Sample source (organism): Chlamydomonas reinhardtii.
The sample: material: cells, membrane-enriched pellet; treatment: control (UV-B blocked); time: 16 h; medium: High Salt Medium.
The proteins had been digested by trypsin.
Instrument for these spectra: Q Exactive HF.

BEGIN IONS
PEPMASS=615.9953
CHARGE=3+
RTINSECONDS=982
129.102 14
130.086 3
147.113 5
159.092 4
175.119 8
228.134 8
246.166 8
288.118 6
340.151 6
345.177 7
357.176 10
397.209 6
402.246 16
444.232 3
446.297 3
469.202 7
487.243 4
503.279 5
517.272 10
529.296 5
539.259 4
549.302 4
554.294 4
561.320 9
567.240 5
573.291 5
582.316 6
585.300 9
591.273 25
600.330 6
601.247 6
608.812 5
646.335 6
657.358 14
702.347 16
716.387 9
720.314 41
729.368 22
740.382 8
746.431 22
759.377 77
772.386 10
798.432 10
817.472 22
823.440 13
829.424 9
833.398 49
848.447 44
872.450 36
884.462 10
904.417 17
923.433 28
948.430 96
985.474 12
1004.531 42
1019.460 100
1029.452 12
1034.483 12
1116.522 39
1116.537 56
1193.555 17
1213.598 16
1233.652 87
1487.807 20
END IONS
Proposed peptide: AEGTKIEWNAGKDVTVK (confidence 90%)
Elemental formula: C81H132N22O27; Calculated monoisotopic mass: 1844.9632 Da; Bond coverage: 10 of 16; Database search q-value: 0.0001
Annotated peaks:
ion	m/z
y1-H2O	129.102
y1-NH3	130.086
y1	147.113
immonium W	159.092
y4	446.297
b5	487.243
y5	561.320
b6-H2O	582.316
b6	600.330
b7	729.368
y7	746.431
y8	817.472
y15++	823.440
y13	1487.807